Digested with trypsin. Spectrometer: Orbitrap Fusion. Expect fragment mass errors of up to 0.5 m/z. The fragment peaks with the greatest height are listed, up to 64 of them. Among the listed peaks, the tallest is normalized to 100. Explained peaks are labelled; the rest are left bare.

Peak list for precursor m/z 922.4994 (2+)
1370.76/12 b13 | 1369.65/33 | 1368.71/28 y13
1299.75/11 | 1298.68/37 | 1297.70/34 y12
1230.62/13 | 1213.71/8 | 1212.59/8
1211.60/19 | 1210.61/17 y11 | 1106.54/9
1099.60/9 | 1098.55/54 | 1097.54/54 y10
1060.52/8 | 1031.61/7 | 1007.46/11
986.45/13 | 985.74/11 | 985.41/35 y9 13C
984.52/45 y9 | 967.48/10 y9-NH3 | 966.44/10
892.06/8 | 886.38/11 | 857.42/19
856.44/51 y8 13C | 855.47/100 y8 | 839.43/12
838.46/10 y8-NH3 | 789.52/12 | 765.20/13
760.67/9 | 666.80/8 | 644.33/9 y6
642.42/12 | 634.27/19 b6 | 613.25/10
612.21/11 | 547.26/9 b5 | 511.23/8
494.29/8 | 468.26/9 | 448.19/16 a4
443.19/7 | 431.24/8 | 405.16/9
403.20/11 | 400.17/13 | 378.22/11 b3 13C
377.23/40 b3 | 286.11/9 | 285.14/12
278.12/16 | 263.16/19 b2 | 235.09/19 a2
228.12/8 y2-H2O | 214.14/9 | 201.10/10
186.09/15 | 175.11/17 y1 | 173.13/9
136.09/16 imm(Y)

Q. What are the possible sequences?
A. VYNVASLIEPNGIEVAR [firm]

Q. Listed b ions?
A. b2, b3, b5, b6 and b13.

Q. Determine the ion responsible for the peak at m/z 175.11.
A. Peak at m/z 175.11, assigned y1: the last residue (R), charge 1+.